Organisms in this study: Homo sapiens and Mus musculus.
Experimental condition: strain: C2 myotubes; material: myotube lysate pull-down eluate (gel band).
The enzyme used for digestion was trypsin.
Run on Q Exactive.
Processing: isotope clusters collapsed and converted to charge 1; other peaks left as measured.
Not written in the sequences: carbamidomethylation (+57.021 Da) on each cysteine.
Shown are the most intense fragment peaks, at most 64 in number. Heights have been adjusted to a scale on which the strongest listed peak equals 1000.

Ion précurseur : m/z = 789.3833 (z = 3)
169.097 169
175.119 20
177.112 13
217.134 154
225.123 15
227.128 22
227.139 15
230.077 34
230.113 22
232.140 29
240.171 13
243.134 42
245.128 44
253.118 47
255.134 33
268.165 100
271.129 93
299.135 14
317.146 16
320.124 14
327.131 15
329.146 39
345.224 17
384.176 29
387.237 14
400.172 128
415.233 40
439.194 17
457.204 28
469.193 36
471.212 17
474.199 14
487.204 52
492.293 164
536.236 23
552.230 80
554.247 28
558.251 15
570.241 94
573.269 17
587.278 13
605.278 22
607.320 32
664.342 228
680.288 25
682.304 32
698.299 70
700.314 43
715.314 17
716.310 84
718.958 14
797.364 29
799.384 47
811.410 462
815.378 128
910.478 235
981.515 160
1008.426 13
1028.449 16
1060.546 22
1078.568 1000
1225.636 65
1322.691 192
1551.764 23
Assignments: int. PA (169.097); y_1+ (175.119); int. PF-CO (217.134); int. GGD (230.077); int. TQ (230.113); y_2+ (232.140); a_2+ (243.134); int. PF (245.128); b_2-H2O+ (253.118); int. PAV (268.165); b_2+ (271.129); int. STQ-H2O (299.135); int. STQ (317.146); int. FGD (320.124); int. GGDP (327.131); int. VGGD (329.146); y_3+ (345.224); b_3+ (400.172); int. FPAV (415.233); b_4-H2O+ (469.193); b_4+ (487.204); y_4+ (492.293); b_5-H2O+ (570.241); y_5+ (607.320); y_6+ (664.342); b_6-H2O+ (698.299); b_6+ (716.310); b_7-H2O+ (797.364); y_7+ (811.410); b_7+ (815.378); y_8+ (910.478); y_9+ (981.515); y_10+ (1078.568); y_11+ (1225.636); y_12+ (1322.691); y_15+ (1551.764)
Best match: [+42.0106]-VEESTQVGGDPFPAVFGDFLGR
Confidence: very likely
Error: +2.3 ppm
Intensity explained: 86%
Bond coverage: 17 of 21
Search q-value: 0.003
Precursor neutral mass: 2365.128 Da
Order taken from the database: V1-E2, T5-Q6, G8-D10